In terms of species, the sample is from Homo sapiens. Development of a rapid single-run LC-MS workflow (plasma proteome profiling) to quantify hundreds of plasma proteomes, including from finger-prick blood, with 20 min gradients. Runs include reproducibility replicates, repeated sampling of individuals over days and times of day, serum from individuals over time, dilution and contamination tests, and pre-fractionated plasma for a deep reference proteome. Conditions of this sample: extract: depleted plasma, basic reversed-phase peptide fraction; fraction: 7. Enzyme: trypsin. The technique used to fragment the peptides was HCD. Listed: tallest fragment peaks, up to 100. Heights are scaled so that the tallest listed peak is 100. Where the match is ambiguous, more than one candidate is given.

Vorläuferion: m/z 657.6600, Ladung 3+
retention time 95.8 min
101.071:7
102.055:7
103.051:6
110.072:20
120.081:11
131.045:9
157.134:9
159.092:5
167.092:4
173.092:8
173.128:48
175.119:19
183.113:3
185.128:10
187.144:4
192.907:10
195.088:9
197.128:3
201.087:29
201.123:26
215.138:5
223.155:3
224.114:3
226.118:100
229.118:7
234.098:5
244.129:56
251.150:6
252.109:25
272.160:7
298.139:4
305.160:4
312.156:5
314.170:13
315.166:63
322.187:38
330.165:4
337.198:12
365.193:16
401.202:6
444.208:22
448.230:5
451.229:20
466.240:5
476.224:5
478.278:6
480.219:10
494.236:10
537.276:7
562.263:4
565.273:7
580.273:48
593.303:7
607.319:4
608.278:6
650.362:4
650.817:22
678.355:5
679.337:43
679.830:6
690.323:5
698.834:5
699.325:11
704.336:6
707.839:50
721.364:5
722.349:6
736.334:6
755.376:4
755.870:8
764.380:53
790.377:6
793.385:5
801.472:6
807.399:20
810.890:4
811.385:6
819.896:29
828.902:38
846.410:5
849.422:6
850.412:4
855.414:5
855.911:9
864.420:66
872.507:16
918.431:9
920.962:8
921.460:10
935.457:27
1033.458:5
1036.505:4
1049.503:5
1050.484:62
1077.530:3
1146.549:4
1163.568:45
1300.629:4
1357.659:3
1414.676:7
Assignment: [Carbamyl]-SLAELGGHLDQQVEEFR
Confidence in the match: probable, 90%
Calculated mass: 1969.9494 Da
Error: +4.5 ppm
Neutral mass: 1969.958 Da
Residues whose order the peaks leave open: none
Annotation: 226.118 y3(2+), 864.420 y15(2+), 315.166 b3, 1050.484 y8, 244.129 b2, 764.380 y13(2+), 707.839 y12(2+), 580.273 y4, 1163.568 y9, 679.337 y5, 828.902 y14(2+), 322.187 y2, 819.896 y14-18(2+), 201.087 int. AE, 935.457 y7, 201.123 int. LD-28, 252.109 int. GGH, 444.208 b4, 650.817 y10(2+), 451.229 y3, 110.072 immonium H, 807.399 y6, 175.119 y1, 365.193 int. LGGH, 314.170 int. LAE, 120.081 immonium F, 699.325 y12-17(2+), 921.460 y16(2+) isotope, 185.128 int. LA, 494.236 int. HLDQ, 131.045 b1, 195.088 int. GH, 855.911 y15-17(2+), 157.134 int. LA-28, 918.431 y7-17, 173.092 int. AE-28, 920.962 y16(2+), 755.870 y13-17(2+), 102.055 immonium E, 1414.676 y12, 101.071 immonium Q, 229.118 int. LD, 251.150 int. HL, 103.051 a1, 790.377 b8-18, 698.834 y12-18(2+), 1033.458 y8-17, 855.414 y15-18(2+), 1036.505 b10, 1300.629 y10, 755.376 y13-18(2+), 167.092 int. GH-28, 305.160 y2-17, 1146.549 b11-18, 562.263 y4-18, 223.155 int. HL-28, 1357.659 y11